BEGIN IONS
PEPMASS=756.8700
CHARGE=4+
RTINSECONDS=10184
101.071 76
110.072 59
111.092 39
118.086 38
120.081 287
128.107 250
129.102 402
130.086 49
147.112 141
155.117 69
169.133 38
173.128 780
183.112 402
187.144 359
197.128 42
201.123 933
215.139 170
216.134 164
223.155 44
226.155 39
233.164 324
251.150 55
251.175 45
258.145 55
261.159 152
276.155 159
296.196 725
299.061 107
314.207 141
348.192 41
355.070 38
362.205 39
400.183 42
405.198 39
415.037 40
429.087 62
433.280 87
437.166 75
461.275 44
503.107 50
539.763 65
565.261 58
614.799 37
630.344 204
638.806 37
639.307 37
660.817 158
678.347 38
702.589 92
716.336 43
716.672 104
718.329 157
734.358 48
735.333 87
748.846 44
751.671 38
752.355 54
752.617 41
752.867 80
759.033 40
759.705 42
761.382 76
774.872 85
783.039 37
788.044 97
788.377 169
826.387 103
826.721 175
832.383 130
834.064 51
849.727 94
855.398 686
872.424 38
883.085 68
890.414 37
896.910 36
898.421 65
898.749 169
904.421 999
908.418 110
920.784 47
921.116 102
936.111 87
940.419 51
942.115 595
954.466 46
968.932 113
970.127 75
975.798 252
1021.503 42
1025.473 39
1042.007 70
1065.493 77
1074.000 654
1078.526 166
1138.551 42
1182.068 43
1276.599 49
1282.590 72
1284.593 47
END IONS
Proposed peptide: VTLFSDSKPLGSEDIDNQGLM(ox)MPKEEK
Confidence: 0.90
Could also be: VTLFSDSKPLGSEDIDNQGLMM(ox)PKEEK, probability 0.05
The peaks do not settle the modification site.
PTMs: oxidation on M21; Molecular formula: C129H210N32O47S2; Monoisotopic mass: 3023.4468 Da; Error: +1.4 ppm; Explained intensity: 81%; Bonds covered: 24 of 26; Organism: Homo sapiens; Stretches of unproven order: N17-Q18, P23-K24
What each peak is for the leading candidate: 147.11 y1 +K, 276.16 y2 +E, 405.20 y3 +E, 630.34 y5 +PK, 761.38 y6 +M, 908.42 y7 +M(ox), 1021.50 y8 +L, 1078.53 y9 +G, 539.76 y9(2+), 660.82 y11(2+) +NQ, 718.33 y12(2+) +D, 774.87 y13(2+) +I, 832.38 y14(2+) +D, 896.91 y15(2+) +E, 940.42 y16(2+) +S, 968.93 y17(2+) +G, 1025.47 y18(2+) +L, 1074.00 y19(2+) +P, 716.34 y19(3+), 759.03 y20(3+) +K, 788.04 y21(3+) +S, 826.39 y22(3+) +D, 1282.59 y23(2+) +S, 855.40 y23(3+), 904.42 y24(3+) +F, 942.12 y25(3+) +L, 975.80 y26(3+) +T, 201.12 b2 +VT, 314.21 b3 +L, 461.28 b4 +F, 129.10 y1-18, 130.09 y1-17, 258.15 y2-18, 890.41 y7-18, 1042.01 y19-64(2+), 1065.49 y19-17(2+), 183.11 b2-18, 296.20 b3-18, 173.13 a2, 433.28 a4, 752.62 precursor-17(4+), 187.14 internal-TL-28, 197.13 internal-TL-18, 215.14 internal-TL, 216.13 internal-SK, 226.16 internal-KP, 233.16 internal-LF-28, 261.16 internal-LF, 348.19 internal-LFS, 362.21 internal-TLF, 437.17 internal-FSDS, 101.07 Imm-Q, 120.08 Imm-F, 716.67 y19(3+) M+1, 752.87 precursor-17(4+) M+1, 788.38 y21(3+) M+1, 826.72 y22(3+) M+1

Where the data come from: The sample was taken from Homo sapiens. Experimental condition: strain: K562; material: nuclei; treatment: UV crosslinking; dose: 0.4 J/cm2 UVC; extract: serial poly(A) RNA interactome capture; method: nanoLC-MS/MS Q Exactive Plus, data-dependent; fraction: strong anion exchange pH 11. Enzyme used for proteolysis: trypsin. Peptides were fragmented with HCD.